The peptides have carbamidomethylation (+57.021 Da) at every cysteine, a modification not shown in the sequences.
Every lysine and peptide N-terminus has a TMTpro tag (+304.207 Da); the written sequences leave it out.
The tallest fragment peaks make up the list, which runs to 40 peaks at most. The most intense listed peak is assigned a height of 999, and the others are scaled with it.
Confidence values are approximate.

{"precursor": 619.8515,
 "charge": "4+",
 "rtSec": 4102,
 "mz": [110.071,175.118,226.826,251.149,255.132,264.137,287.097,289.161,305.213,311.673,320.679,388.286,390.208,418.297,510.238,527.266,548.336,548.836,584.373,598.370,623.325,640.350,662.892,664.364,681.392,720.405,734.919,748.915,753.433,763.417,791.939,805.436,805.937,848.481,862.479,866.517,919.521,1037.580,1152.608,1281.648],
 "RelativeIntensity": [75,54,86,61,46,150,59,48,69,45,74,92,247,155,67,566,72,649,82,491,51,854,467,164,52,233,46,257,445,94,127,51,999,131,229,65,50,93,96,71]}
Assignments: y1 175.118, y2 289.161, y3 390.208, y4 527.266, y4²⁺ 264.137, y5 640.350, y5²⁺ 320.679, y6 753.433, y7 866.517, y9 1037.580, y10 1152.608, y11 1281.648, b1 418.297, b3 664.364, b4²⁺ 548.836, b5²⁺ 598.370, b6²⁺ 662.892, b7²⁺ 720.405, b8²⁺ 748.915, b9²⁺ 805.937, b10²⁺ 862.479, y4-NH3 510.238, y4-H2O²⁺ 255.132, y5-NH3 623.325, y5-H2O²⁺ 311.673, internal-LH 251.149, internal-N[Deamidated]GN 287.097, internal-DK 548.336, immonium H 110.071, whole tag 305.213
Best candidate: LMDKVEN[Deamidated]GNIILHTNR (prob. 99%)
Molecular formula: C95[13C]14H184N26[15N]4O32S | Monoisotopic mass: 2475.3765 Da | Precursor mass error: +0.2 ppm | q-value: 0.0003 | Order taken from the database: M2-D3

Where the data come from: Protein digestion was performed with trypsin. Instrument of acquisition: Orbitrap Fusion Lumos.